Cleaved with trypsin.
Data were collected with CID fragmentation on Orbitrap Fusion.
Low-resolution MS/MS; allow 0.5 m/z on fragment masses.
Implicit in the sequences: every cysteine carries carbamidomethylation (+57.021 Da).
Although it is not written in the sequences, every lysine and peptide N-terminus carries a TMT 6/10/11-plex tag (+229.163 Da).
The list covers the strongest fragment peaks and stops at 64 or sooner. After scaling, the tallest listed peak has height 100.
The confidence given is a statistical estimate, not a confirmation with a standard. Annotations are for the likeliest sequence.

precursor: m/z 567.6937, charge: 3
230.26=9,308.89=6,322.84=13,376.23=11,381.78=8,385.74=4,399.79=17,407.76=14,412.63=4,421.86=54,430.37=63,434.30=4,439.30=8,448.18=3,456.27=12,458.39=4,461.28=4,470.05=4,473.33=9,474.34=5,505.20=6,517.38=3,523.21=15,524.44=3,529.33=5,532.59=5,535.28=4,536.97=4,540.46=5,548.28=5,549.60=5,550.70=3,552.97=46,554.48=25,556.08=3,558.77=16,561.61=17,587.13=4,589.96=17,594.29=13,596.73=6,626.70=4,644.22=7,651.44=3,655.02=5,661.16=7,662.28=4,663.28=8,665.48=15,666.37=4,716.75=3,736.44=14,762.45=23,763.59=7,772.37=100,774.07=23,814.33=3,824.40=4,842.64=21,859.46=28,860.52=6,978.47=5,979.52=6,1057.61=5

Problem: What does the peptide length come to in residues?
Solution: The peptide is 10 residues long.

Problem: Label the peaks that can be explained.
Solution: 376.23: y1+ +K | 523.21: y2+ +F | 594.29: y3+ +A | 665.48: y4+ +A | 762.45: y5+ +P | 381.78: y5++ | 859.46: y6+ +P | 430.37: y6++ | 1057.61: y8+ +PT | 529.33: y8++ | 322.84: b2++ +GK | 842.64: b4+ +PT | 421.86: b4++ | 554.48: b7++ +PPA | 589.96: b8++ +A | 663.28: b9++ +F | 561.61: parent-H2O+++ | 666.37: y4+ M+1 | 763.59: y5+ M+1 | 860.52: y6+ M+1

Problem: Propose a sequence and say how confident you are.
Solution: GKPTPPAAFK [confident, 99%]

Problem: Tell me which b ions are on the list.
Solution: b2, b4, b7, b8 and b9.

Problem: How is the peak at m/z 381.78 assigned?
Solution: The ion at m/z 381.78 is y5++, corresponding to the last 5 residues (PAAFK), charge 2+.

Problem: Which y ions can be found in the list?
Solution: y1, y2, y3, y4, y5, y6 and y8.